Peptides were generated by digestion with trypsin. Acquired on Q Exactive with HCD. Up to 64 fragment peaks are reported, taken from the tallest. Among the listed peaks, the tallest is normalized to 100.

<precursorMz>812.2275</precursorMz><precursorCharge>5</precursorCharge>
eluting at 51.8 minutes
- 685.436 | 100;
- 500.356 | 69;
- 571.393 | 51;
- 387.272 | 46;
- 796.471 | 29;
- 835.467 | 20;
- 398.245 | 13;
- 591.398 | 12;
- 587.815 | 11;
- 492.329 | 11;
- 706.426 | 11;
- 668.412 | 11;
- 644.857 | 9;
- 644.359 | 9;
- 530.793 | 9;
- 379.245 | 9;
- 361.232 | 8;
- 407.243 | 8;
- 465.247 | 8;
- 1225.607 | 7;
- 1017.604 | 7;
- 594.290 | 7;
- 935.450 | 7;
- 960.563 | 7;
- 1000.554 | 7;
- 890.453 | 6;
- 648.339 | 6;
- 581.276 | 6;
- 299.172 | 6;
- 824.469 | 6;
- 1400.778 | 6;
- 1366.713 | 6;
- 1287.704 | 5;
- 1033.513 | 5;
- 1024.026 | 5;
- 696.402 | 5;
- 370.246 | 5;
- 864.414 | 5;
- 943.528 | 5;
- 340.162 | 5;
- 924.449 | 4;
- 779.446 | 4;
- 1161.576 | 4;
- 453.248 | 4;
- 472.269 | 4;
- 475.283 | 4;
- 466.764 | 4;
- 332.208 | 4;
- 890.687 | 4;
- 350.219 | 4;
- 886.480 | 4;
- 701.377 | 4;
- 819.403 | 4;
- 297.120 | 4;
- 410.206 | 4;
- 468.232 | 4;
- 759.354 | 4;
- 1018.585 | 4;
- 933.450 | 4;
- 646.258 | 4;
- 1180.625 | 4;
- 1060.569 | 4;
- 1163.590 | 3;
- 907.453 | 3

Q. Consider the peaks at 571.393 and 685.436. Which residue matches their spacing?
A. Gap 114.043: asparagine (N), residue mass 114.043.

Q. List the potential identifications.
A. LKHLVDEPQNLIKQNC(cam)DQFEKLGEYGFQNALIVR - high

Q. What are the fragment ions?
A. 299.172 -> internal NAL; 340.162 -> internal PQN; 350.219 -> internal HLV; 361.232 -> b(3)-H2O; 370.246 -> y(3)-NH3; 379.245 -> b(3); 387.272 -> y(3); 453.248 -> internal PQNL; 465.247 -> internal HLVD; 466.764 -> b(8) 2+; 472.269 -> y(8)-NH3 2+; 492.329 -> b(4); 500.356 -> y(4); 530.793 -> b(9) 2+; 571.393 -> y(5); 587.815 -> b(10) 2+; 591.398 -> b(5); 644.359 -> b(11) 2+; 644.857 -> b(11) 2+ isotope; 668.412 -> y(6)-NH3; 685.436 -> y(6); 706.426 -> b(6); 796.471 -> y(7)-NH3; 835.467 -> b(7); 943.528 -> y(8)-NH3; 960.563 -> y(8); 1000.554 -> y(9)-NH3; 1060.569 -> b(9); 1225.607 -> b(20) 2+; 1287.704 -> b(11); 1366.713 -> y(12); 1400.778 -> b(12)

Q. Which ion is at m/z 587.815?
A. Peak m/z 587.815 -> b(10) 2+: the first 10 residues (LKHLVDEPQN), charge 2+.

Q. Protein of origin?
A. Albumin (ALB, P02769), residues 400 to 433.

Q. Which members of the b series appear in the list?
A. b3, b4, b5, b6, b7, b8, b9, b10, b11, b12 and b20.

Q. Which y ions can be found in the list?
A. y3, y4, y5, y6, y8 and y12.